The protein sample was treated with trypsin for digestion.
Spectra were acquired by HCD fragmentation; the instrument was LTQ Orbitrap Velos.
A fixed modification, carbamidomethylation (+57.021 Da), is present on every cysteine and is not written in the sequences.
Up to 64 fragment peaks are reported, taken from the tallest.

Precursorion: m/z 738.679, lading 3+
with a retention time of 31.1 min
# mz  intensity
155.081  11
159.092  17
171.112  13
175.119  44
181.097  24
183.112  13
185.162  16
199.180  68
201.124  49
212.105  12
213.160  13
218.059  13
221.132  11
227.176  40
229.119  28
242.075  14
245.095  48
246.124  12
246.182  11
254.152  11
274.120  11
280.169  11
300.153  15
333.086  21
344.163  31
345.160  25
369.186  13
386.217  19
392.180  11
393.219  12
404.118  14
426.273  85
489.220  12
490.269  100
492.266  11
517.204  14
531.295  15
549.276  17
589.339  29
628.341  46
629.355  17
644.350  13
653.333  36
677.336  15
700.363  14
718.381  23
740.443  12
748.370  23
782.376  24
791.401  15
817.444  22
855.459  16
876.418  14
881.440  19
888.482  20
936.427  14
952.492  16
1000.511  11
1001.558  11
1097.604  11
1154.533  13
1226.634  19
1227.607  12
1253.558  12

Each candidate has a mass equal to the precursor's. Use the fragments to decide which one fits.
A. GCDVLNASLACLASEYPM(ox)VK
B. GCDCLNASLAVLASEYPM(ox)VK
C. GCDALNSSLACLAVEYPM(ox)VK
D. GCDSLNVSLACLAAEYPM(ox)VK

GCDALNSSLACLAVEYPM(ox)VK, candidate C. Looking at matched b and y ions, we get 7 for A, 7 for B, 11 for C and 7 for D.

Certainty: 99%
Ion assignments:
b2	218.059
y2	246.182
DAL internal	300.153
b3	333.086
PM(ox)V internal	344.163
LAC internal	345.160
VEY internal	392.180
y3	393.219
b4	404.118
y4-CH4SO	426.273
y4	490.269
b5	517.204
y5	653.333
y6-CH4SO	718.381
y6	782.376
y7-CH4SO	817.444
y7	881.440
y8-CH4SO	888.482
y8	952.492